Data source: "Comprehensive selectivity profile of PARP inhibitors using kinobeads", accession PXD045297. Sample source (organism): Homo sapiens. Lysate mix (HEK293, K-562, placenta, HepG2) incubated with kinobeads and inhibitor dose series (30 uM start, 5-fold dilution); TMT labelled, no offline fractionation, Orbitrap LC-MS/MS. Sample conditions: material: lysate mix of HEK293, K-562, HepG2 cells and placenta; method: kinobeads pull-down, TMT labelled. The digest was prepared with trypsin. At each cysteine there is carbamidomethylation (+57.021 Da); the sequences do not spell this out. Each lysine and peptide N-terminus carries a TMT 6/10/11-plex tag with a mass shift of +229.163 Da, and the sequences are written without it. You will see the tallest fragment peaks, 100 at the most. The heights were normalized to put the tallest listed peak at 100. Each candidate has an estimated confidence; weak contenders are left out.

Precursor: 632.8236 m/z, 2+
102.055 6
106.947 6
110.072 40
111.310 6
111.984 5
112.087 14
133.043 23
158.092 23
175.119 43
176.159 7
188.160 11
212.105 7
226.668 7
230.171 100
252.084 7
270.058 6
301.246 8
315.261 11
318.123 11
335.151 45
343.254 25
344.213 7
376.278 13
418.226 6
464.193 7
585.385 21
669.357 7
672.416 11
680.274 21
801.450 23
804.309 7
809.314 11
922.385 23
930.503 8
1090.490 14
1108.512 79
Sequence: LLESEECR
Confidence: high
Monoisotopic mass: 1263.6332 Da | Mass error: -0.4 ppm | Intensity explained: 64% | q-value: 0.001 | Order not fixed by the main ion series: none
Matched peaks: immonium E = 102.055, immonium R-NH3 = 112.087, immonium C(cam) = 133.043, y1-NH3 = 158.092, y1 = 175.119, intact tag = 230.171, a1 = 315.261, y2-NH3 = 318.123, y2 = 335.151, b1 = 343.254, y3 = 464.193, b3 = 585.385, b4 = 672.416, y5 = 680.274, b5 = 801.450, y6 = 809.314, y7 = 922.385, b6 = 930.503